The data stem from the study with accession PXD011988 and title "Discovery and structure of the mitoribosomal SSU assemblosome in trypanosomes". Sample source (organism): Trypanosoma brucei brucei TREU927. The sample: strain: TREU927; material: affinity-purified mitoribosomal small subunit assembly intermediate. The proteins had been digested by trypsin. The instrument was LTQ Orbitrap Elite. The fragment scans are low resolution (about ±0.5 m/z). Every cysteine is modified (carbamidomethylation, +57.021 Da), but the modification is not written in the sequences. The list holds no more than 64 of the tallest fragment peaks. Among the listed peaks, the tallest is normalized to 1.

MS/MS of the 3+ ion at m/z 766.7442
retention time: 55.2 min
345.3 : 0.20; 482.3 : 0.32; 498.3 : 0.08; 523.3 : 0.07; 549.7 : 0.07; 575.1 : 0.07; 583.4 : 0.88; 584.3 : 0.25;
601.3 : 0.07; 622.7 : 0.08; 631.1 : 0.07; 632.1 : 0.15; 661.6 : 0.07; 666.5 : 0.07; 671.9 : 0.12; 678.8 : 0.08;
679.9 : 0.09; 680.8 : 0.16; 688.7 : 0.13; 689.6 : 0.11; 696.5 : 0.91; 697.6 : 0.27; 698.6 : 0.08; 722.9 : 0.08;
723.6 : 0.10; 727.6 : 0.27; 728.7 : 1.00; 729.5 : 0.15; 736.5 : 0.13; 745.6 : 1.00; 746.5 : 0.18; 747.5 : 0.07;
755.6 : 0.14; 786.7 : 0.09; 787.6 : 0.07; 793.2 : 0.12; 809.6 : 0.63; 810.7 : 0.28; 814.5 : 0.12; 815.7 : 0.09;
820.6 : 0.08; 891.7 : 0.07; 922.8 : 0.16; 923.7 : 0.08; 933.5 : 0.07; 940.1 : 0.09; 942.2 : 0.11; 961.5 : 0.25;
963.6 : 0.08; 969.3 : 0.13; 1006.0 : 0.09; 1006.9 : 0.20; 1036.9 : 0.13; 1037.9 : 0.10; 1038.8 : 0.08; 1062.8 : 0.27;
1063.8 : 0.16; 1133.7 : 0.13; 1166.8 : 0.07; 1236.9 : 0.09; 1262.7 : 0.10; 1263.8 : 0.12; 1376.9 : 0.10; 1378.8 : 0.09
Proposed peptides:
  DRILNDSFTAENLLITHGLR | 0.99
PTMs: none
Molecular formula: C100H164N30O32
Theoretical neutral mass: 2297.2128 Da
Precursor mass error: -0.9 ppm
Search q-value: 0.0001
Protein match: Uncharacterized protein (30M24.380, Q586P5)
Location: 243-262
Measured neutral mass: 2297.211 Da
Order taken from the database: R2-L4, N5-D6, G18-R20
Labelled peaks: y3 345.3, y4 482.3, b4 498.3, y5 583.4, y5 M+1 584.3, y16^3+ 601.3, b11^2+ 632.1, y6 696.5, y6 M+1 697.6, b6 727.6, y19^3+ 728.7, b13-H2O^2+ 736.5, b13^2+ 745.6, y14^2+ 786.7, b14-H2O^2+ 793.2, y7 809.6, y7 M+1 810.7, b7 814.5, y8 922.8, y8 M+1 923.7, b8 961.5, y9 1036.9, y9 M+1 1037.9, b19^2+ or b9 1062.8, b10 1133.7, y11 1236.9, b11 1262.7, b12 1376.9